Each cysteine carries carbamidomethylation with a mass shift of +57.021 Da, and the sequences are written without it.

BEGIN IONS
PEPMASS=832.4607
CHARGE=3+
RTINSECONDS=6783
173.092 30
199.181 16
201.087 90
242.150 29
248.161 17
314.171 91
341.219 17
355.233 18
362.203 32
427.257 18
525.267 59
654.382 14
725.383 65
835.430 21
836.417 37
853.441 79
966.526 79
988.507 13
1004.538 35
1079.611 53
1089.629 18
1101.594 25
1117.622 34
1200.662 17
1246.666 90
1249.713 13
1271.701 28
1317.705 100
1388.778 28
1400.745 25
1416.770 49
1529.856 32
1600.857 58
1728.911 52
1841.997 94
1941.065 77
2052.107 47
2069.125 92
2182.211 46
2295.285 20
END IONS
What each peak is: 1317.705 b12, 1841.997 y16, 2069.125 y18, 314.171 b3, 1246.666 b11, 201.087 b2, 853.441 y7, 966.526 y8, 1941.065 y17, 725.383 y6, 525.267 y4, 1600.857 y14, 1079.611 y9, 1728.911 y15, 1416.770 b13, 2052.107 y18-NH3, 2182.211 y19, 836.417 y7-NH3, 1529.856 b14, 362.203 y3, 173.092 a2, 242.150 int(LQ), 1388.778 a13, 1400.745 y12, 835.430 y7-H2O, 2295.285 y20, 355.233 int(LLQ), 427.257 b4, 341.219 int(LQV), 248.161 y2, 654.382 b6, 1249.713 y11
Plausible peptides:
1) AELLQVLQSLEAVLIQTVYNTK plus a sodium ion in place of a proton (+21.982 Da), site not determined - probable
Neutral mass: 2494.360 Da

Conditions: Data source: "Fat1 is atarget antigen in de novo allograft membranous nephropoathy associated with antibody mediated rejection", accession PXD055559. The material is from Homo sapiens. Conditions of this sample: material: kidney allograft glomeruli (laser-microdissected, FFPE). Proteolysis: trypsin. Tandem mass spectra were obtained on Q Exactive.